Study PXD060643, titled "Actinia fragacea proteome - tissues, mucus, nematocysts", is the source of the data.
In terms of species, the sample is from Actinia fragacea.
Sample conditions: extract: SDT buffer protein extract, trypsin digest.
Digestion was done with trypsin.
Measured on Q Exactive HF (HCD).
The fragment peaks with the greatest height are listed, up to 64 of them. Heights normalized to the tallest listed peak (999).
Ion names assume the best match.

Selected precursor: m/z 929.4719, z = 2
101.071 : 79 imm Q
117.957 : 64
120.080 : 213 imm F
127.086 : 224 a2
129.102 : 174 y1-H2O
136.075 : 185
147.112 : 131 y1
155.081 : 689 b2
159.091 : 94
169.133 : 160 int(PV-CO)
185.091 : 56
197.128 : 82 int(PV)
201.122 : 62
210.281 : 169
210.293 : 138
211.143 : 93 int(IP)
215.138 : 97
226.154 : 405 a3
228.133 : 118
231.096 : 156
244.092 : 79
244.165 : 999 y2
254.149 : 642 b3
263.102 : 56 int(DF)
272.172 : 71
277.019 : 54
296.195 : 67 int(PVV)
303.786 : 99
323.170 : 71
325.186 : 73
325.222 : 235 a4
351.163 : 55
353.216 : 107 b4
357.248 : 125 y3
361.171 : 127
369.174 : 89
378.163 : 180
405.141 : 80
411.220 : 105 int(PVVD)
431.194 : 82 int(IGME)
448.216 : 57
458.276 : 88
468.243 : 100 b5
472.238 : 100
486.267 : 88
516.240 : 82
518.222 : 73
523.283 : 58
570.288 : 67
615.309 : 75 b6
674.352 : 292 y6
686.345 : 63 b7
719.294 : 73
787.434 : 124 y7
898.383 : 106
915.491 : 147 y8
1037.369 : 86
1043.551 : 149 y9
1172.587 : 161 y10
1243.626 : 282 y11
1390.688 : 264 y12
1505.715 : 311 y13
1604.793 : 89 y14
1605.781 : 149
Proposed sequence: GPVVDFAEQQIGMEIPK [very strong, 99%]
Modifications: none | Molecular formula: C83H132N20O26S | Calculated monoisotopic mass: 1856.9342 Da | Precursor error: -2.7 ppm | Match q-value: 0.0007 | Neutral mass: 1856.929 Da